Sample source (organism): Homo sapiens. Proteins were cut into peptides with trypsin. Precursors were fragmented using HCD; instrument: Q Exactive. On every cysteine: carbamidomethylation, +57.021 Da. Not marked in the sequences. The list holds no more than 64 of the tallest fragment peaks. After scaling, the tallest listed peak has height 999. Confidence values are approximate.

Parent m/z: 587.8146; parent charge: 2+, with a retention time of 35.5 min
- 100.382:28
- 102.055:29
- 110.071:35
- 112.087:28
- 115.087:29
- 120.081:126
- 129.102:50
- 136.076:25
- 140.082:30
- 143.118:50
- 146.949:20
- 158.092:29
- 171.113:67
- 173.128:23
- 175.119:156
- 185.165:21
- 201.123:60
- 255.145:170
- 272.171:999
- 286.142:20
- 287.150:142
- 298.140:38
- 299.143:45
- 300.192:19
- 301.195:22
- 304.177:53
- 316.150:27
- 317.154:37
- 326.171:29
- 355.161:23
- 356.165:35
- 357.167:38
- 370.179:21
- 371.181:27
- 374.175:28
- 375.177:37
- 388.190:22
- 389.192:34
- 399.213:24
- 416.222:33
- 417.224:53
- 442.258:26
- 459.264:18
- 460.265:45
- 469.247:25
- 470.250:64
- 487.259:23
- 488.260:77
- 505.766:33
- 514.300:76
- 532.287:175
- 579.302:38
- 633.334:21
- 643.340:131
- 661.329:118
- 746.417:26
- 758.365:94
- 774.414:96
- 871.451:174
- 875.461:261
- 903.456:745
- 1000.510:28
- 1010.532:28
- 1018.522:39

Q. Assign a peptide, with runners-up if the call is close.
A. FRIDELEPR (confidence 99%)

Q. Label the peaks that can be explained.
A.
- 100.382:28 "?"
- 102.055:29 "immonium E"
- 110.071:35 "?"
- 112.087:28 "immonium R-NH3"
- 115.087:29 "?"
- 120.081:126 "immonium F"
- 129.102:50 "?"
- 136.076:25 "?"
- 140.082:30 "?"
- 143.118:50 "?"
- 146.949:20 "?"
- 158.092:29 "y1-NH3"
- 171.113:67 "?"
- 173.128:23 "?"
- 175.119:156 "y1"
- 185.165:21 "?"
- 201.123:60 "?"
- 255.145:170 "y2-NH3"
- 272.171:999 "y2"
- 286.142:20 "?"
- 287.150:142 "b2-NH3"
- 298.140:38 "?"
- 299.143:45 "?"
- 300.192:19 "?"
- 301.195:22 "?"
- 304.177:53 "b2"
- 316.150:27 "?"
- 317.154:37 "?"
- 326.171:29 "?"
- 355.161:23 "?"
- 356.165:35 "?"
- 357.167:38 "?"
- 370.179:21 "?"
- 371.181:27 "?"
- 374.175:28 "?"
- 375.177:37 "?"
- 388.190:22 "?"
- 389.192:34 "?"
- 399.213:24 "?"
- 416.222:33 "?"
- 417.224:53 "?"
- 442.258:26 "?"
- 459.264:18 "?"
- 460.265:45 "?"
- 469.247:25 "?"
- 470.250:64 "?"
- 487.259:23 "?"
- 488.260:77 "?"
- 505.766:33 "y8-NH3²⁺"
- 514.300:76 "y4"
- 532.287:175 "b4"
- 579.302:38 "precursor-NH3²⁺"
- 633.334:21 "a5"
- 643.340:131 "y5"
- 661.329:118 "b5"
- 746.417:26 "a6"
- 758.365:94 "y6"
- 774.414:96 "b6"
- 871.451:174 "y7"
- 875.461:261 "a7"
- 903.456:745 "b7"
- 1000.510:28 "b8"
- 1010.532:28 "y8-NH3"
- 1018.522:39 "?"

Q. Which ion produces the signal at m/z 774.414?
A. The peak at m/z 774.414 is b6: the first 6 residues (FRIDEL), charge 1+.

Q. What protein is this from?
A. Neutral alpha-glucosidase AB (GANAB, Q14697), residues 101 to 109.